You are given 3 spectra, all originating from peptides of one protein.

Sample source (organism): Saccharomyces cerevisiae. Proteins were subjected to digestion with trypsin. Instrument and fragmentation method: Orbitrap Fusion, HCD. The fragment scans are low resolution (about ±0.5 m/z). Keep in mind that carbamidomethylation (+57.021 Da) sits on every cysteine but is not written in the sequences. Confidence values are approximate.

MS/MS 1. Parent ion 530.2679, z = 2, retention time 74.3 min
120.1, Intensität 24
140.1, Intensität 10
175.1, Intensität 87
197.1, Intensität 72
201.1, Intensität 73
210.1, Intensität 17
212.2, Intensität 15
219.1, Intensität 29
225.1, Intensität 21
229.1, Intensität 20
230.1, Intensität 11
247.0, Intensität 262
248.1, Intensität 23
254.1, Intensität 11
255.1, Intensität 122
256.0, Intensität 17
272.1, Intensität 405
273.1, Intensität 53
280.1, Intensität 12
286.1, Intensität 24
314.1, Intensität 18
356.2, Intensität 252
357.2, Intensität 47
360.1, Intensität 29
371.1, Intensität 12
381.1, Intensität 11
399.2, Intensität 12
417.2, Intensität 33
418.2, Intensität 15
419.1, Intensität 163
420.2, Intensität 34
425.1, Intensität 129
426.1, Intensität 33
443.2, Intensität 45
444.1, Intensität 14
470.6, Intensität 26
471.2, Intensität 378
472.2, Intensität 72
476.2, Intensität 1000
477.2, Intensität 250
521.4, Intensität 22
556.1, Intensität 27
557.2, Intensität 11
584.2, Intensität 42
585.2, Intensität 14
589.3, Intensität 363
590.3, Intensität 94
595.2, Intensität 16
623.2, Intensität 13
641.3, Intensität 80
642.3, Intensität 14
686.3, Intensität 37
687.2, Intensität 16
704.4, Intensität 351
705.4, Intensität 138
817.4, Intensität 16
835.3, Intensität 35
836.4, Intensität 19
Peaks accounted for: 175.1 -> y1; 272.1 -> y2; 419.1 -> y3; 476.2 -> y4; 589.3 -> y5; 704.4 -> y6; 835.3 -> y7; 225.1 -> b2; 356.2 -> b3; 471.2 -> b4; 584.2 -> b5; 641.3 -> b6; 255.1 -> y2-NH3; 686.3 -> y6-H2O; 197.1 -> a2; 443.2 -> a4; 521.4 -> parent-H2O 2+; 120.1 -> immonium F; 357.2 -> b3 isotope; 420.2 -> y3 isotope; 472.2 -> b4 isotope; 477.2 -> y4 isotope; 585.2 -> b5 isotope; 590.3 -> y5 isotope; 642.3 -> b6 isotope; 687.2 -> y6-H2O isotope; 705.4 -> y6 isotope; 836.4 -> y7 isotope
Best hit: [-17.0265]-QLMDLGFPR (confidence 0.99)

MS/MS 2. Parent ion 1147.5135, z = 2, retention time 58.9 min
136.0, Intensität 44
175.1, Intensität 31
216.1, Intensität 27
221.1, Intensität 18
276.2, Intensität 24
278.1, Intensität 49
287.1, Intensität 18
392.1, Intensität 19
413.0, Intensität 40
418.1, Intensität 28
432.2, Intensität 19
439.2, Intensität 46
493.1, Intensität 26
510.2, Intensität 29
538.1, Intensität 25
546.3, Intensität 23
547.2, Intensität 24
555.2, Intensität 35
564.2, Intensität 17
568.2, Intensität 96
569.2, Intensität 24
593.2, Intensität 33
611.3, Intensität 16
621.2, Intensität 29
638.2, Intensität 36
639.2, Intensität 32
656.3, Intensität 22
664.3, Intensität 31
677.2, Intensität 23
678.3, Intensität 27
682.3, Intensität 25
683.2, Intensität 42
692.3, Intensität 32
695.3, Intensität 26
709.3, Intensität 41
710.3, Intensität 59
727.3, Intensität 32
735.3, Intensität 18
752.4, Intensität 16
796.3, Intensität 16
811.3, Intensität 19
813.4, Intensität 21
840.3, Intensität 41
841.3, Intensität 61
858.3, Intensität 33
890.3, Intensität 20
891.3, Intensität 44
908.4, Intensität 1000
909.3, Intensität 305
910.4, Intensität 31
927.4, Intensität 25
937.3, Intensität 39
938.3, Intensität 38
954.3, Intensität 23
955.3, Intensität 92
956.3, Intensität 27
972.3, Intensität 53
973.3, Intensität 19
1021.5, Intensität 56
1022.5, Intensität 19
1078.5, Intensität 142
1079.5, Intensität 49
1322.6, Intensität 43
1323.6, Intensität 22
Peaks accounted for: 175.1 -> y1; 276.2 -> y2; 439.2 -> y3; 568.2 -> y4; 683.2 -> y5; 811.3 -> y6; 908.4 -> y7; 1021.5 -> y8; 1078.5 -> y9; 1322.6 -> y11; 927.4 -> y16 2+; 221.1 -> b2; 278.1 -> b3; 555.2 -> b5; 656.3 -> b6; 727.3 -> b7; 858.3 -> b8; 972.3 -> b9; 891.3 -> y7-NH3; 538.1 -> b5-NH3; 638.2 -> b6-H2O; 709.3 -> b7-H2O; 710.3 -> b7-NH3; 840.3 -> b8-H2O; 841.3 -> b8-NH3; 954.3 -> b9-H2O; 955.3 -> b9-NH3; 569.2 -> y4 isotope; 909.3 -> y7 isotope; 956.3 -> b9-NH3 isotope; 973.3 -> b9 isotope; 1022.5 -> y8 isotope; 1079.5 -> y9 isotope; 1323.6 -> y11 isotope
Best hit: YGGYNTAMNPFGIPQDEYTR (confidence 0.99)

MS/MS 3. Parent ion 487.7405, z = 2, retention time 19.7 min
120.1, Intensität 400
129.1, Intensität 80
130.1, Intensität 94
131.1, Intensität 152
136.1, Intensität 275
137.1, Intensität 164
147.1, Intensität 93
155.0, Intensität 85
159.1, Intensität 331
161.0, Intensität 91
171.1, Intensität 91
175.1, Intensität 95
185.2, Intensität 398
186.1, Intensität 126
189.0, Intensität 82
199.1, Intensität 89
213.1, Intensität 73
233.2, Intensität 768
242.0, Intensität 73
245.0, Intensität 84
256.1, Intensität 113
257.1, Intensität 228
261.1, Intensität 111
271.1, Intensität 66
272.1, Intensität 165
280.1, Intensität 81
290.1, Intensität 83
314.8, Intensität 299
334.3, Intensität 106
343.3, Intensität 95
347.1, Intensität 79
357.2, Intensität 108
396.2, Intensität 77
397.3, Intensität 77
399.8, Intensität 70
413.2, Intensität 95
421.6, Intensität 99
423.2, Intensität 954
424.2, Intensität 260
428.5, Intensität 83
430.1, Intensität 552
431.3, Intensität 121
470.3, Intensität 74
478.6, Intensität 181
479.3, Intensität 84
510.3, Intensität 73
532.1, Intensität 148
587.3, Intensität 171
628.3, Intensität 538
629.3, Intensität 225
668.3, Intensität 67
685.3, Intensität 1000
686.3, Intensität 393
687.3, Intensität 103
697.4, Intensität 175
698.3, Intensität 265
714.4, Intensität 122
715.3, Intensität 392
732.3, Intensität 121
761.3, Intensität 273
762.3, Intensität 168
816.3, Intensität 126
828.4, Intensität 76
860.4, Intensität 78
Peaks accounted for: 175.1 -> y1; 430.1 -> y4; 628.3 -> y6; 314.8 -> y6 2+; 685.3 -> y7; 343.3 -> y7 2+; 816.3 -> y8; 159.1 -> b2; 290.1 -> b3; 347.1 -> b4; 413.2 -> y4-NH3; 668.3 -> y7-NH3; 399.8 -> y8-H2O 2+; 272.1 -> b3-H2O; 131.1 -> a2; 478.6 -> parent-H2O 2+; 431.3 -> y4 isotope; 629.3 -> y6 isotope; 686.3 -> y7 isotope
Best hit: TGMGPTPTGR (confidence 0.99)

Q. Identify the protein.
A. DNA damage-inducible protein 1 (DDI1, P40087).

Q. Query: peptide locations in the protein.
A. YGGYNTAMNPFGIPQDEYTR (141-160), TGMGPTPTGR (368-377), QLMDLGFPR (397-405).

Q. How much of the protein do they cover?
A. 9% (39 of 428 residues).